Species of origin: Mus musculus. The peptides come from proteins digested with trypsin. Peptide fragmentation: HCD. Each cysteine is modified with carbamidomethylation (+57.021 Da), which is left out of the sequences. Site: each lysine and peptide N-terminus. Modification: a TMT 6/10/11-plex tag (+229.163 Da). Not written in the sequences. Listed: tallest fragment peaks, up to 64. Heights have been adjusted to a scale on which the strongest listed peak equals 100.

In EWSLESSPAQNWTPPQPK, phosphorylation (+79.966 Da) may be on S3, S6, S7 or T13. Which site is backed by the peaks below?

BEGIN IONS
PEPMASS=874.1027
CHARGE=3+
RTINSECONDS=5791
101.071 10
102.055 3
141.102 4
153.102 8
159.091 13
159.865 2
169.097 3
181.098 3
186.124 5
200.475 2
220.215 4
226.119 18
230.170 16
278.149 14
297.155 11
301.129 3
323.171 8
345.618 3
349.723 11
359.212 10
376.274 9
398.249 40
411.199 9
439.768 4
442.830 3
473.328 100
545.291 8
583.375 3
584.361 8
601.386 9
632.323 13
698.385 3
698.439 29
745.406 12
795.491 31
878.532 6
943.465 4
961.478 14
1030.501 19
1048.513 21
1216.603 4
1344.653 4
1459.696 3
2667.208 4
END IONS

Localized to T13: EWSLESSPAQNWT[Phospho]PPQPK. What is seen for b7 at 1048.513, b9 at 1216.603 and b10 at 1344.653 fits T13 and does not fit S7. ion(s): b6 at 961.478, b7 at 1048.513 and b10 at 1344.653 | fits: T13 | does not fit: S6. T13 fits b3 at 632.323, b6 at 961.478 and b7 at 1048.513; the alternative, S3, fails to.

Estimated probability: 0.99
Assigned peaks:
376.27,y1
473.33,y2
601.39,y3
698.44,y4
349.72,y4^2+
795.49,y5
398.25,y5^2+
359.21,b1
545.29,b2
632.32,b3
745.41,b4
961.48,b6
1048.51,b7
1216.60,b9
1344.65,b10
583.38,y3-H2O
584.36,y3-NH3
878.53,y6-H3PO4
439.77,y6-H3PO4^2+
943.47,b6-H2O
1030.50,b7-H2O
141.10,int(PA-CO)
169.10,int(PA)
226.12,int(PQ)
297.16,int(PAQ)
301.13,int(NW)
323.17,int(PPQ)
411.20,int(PAQN)
101.07,Q immonium
102.06,E immonium
159.09,W immonium
230.17,whole tag